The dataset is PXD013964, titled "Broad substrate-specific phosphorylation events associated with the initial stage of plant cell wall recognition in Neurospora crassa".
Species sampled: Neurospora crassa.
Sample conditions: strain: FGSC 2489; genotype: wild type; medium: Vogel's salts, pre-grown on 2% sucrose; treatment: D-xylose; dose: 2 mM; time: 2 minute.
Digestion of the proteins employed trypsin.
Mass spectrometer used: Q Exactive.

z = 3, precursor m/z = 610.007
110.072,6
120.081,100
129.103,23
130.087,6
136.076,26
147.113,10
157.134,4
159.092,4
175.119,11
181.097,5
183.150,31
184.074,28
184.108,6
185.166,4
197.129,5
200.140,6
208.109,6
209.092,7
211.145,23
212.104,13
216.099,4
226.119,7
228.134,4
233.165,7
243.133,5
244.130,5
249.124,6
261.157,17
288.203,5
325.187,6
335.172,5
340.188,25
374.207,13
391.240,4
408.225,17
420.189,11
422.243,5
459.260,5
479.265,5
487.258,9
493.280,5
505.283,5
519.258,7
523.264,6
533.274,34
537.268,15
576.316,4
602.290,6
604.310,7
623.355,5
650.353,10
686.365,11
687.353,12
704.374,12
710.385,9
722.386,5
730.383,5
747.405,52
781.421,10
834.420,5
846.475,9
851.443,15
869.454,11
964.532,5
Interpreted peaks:
mz,ion
120.08,F immonium
129.10,y1-H2O
130.09,y1-NH3
147.11,y1
183.15,int PL-CO
184.11,int PN-CO
197.13,int VP
200.14,int NL-CO
208.11,b2-H2O
209.09,b2-NH3
211.15,int PL
212.10,int PN
226.12,b2
228.13,int NL
243.13,int LE
244.13,y2-NH3
249.12,int TF
261.16,y2
325.19,int PNL
340.19,int PLE
374.21,y6^2+
408.23,y3
420.19,b4-NH3
422.24,int PPNL
487.26,int PLEF
493.28,int PPNLA
519.26,y4-H2O
533.27,b5-NH3
537.27,y4
604.31,b6-NH3
650.35,y5
704.37,b7-H2O
722.39,b7
730.38,y6-NH3
747.41,y6
846.48,y7
851.44,b8-H2O
869.45,b8
964.53,b9-H2O
Best match: QPPNLATFIVPLEFNK
Reliability: near certain
Calculated mass: 1826.9931 Da; Intensity explained: 74%; Bond coverage: 10 of 15; Organism: Neurospora crassa; Precursor neutral mass: 1826.999 Da; Order not shown by the fragments: Q1-P2, P3-T7